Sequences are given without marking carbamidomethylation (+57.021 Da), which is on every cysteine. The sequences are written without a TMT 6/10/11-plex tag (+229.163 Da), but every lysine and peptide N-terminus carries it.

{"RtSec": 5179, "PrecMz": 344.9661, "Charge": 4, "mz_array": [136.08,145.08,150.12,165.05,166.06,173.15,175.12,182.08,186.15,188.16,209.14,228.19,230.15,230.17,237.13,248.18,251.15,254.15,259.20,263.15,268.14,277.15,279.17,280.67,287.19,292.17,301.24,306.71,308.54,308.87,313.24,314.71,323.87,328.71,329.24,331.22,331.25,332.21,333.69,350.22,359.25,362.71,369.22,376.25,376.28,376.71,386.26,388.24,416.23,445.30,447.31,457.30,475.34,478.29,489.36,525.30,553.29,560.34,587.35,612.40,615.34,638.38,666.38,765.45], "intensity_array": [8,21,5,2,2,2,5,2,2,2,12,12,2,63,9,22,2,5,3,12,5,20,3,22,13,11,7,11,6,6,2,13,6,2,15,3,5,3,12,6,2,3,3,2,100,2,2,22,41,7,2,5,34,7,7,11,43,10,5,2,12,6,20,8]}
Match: GEHLVHVK
Certainty: 0.99
Chemical formula: C57[13C]8H107N15[15N]2O15; Theoretical neutral mass: 1375.8342 Da; Error: +0.8 ppm; Intensity explained: 62%; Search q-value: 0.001; Protein match: Filamin-A (FLNA, P21333); Protein positions: 2017-2024; Species: Homo sapiens; Measured neutral mass: 1375.835 Da; Cleavage: one end was not made by the enzyme; Residues whose order the peaks leave open: none
Assignments:
int(VH-CO) 209.14
tag ion 230.17
int(VH) 237.13
int(HL) 251.15
a1 259.20
b3-H2O^2+ 268.14
b3^2+ 277.15
b1 287.19
y3^2+ 306.71
b4^2+ 333.69
int(HLV) 350.22
y1-NH3 359.25
y1 376.28
a2 388.24
b2 416.23
y2 475.34
a3 525.30
b3 553.29
y3 612.40
a4 638.38
b4 666.38
b5 765.45

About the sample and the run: Organism(s): Homo sapiens. Conditions of this sample: material: lung tissue; clinical group: never-smoker lung adenocarcinoma without EGFR or ALK alteration; extract: tryptic peptides, high-pH reversed-phase fraction, global proteome; fraction: 21. The proteins were cleaved with trypsin. These are HCD spectra acquired on Q Exactive.